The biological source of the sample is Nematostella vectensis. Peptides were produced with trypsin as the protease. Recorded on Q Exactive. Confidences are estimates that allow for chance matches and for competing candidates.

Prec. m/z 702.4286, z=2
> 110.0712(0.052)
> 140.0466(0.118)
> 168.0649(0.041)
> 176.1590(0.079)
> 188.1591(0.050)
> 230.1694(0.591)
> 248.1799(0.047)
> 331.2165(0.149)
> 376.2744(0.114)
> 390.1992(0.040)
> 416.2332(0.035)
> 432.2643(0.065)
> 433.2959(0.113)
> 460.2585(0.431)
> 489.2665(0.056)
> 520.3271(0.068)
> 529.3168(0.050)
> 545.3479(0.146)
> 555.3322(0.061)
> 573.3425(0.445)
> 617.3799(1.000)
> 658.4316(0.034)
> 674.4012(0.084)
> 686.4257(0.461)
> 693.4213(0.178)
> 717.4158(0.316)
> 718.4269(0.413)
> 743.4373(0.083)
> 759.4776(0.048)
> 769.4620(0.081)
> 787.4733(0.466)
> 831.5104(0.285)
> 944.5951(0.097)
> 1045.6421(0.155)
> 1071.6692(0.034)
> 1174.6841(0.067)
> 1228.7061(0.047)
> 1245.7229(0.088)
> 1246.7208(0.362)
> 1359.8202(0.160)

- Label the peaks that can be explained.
  376.2744 is y1 | 433.2959 is y2 | 520.3271 is y3 | 617.3799 is y4 | 718.4269 is y5 | 831.5104 is y6 | 944.5951 is y7 | 1045.6421 is y8 | 460.2585 is b2 | 573.3425 is b3 | 686.4257 is b4 | 787.4733 is b5 | 555.3322 is b3-H2O | 769.4620 is b5-H2O | 331.2165 is a1 | 432.2643 is a2 | 545.3479 is a3 | 658.4316 is a4 | 759.4776 is a5 | 693.4213 is precursor-H2O 2+ | 230.1694 is tag ion

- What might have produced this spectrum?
  - (+229.16)-ETILTPSGK(+229.16) (99%)

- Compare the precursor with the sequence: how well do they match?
  The error is -0.8 ppm, given a calculated m/z of 702.4291.